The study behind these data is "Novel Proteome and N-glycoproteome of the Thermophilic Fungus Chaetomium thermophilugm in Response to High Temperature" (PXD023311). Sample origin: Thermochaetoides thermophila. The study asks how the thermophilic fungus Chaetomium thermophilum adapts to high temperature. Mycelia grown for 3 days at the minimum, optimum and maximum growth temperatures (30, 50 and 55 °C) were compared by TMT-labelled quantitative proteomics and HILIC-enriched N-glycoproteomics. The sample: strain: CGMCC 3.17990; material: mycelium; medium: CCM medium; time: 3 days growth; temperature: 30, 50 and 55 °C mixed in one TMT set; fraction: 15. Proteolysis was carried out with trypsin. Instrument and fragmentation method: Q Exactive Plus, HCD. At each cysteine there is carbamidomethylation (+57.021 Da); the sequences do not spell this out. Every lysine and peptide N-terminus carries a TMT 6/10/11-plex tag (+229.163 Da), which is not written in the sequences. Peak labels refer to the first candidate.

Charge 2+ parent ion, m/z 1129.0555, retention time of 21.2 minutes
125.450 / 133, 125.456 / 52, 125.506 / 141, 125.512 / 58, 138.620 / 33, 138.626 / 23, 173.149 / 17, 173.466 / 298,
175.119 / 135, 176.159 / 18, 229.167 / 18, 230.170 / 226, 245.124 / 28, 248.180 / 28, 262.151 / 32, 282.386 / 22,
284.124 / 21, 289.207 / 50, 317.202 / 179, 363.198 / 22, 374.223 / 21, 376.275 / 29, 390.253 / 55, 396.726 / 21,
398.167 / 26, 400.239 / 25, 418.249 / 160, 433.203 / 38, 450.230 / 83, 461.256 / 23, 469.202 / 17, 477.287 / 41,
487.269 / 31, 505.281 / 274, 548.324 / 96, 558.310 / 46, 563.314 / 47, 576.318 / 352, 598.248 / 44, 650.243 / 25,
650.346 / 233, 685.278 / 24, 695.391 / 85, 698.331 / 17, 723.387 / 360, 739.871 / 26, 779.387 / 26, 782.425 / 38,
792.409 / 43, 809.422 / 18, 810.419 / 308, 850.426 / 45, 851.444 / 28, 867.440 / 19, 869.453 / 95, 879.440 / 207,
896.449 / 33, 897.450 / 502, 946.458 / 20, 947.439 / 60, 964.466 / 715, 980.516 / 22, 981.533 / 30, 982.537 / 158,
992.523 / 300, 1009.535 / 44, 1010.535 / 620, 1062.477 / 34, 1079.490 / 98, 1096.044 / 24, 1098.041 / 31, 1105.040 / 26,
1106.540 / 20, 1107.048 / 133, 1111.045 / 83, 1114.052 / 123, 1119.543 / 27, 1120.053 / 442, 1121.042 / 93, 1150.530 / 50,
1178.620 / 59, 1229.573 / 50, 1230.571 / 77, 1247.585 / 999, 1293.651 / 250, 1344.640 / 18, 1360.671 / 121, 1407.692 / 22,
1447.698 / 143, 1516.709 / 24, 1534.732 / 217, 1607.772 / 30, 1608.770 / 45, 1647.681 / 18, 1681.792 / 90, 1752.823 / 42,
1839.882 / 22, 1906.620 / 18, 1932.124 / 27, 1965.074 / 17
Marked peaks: 175.119 = y1 | 230.170 = tag ion | 245.124 = y2-NH3 | 262.151 = y2 | 284.124 = internal-PAD | 289.207 = a1 | 317.202 = b1 | 363.198 = y3 | 390.253 = a2 | 398.167 = internal-PADN | 400.239 = b2-H2O | 418.249 = b2 | 433.203 = y4-NH3 | 450.230 = y4 | 469.202 = internal-PADNA | 477.287 = a3 | 487.269 = b3-H2O | 505.281 = b3 | 548.324 = a4 | 558.310 = b4-H2O | 563.314 = y5 | 576.318 = b4 | 598.248 = internal-PADNAE | 650.346 = y6 | 695.391 = a5 | 723.387 = b5 | 779.387 = y7 | 782.425 = a6 | 792.409 = b6-H2O | 810.419 = b6 | 850.426 = y8 | 869.453 = a7 | 879.440 = b7-H2O | 897.450 = b7 | 946.458 = y9-H2O | 947.439 = y9-NH3 | 964.466 = y9 | 982.537 = a8 | 992.523 = b8-H2O | 1010.535 = b8 | 1062.477 = y10-NH3 | 1079.490 = y10 | 1120.053 = precursor-H2O++ | 1150.530 = y11 | 1178.620 = b10 | 1229.573 = y12-H2O | 1247.585 = y12 | 1293.651 = b11 | 1360.671 = y13 | 1407.692 = b12 | 1447.698 = y14 | 1516.709 = y15-H2O | 1534.732 = y15 | 1607.772 = b14 | 1608.770 = b14 iso1 | 1681.792 = y16 | 1752.823 = y17 | 1839.882 = y18
Candidate: STSAFSSLPADNAESLSTSR (firm)
Modified residues: only the fixed ones | Calculated mass: 2256.1073 Da | Precursor error: -4.8 ppm | Intensity explained: 81% | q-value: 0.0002 | Organism: Chaetomium thermophilum | Precursor neutral mass: 2256.096 Da | Order not fixed by the main ion series: none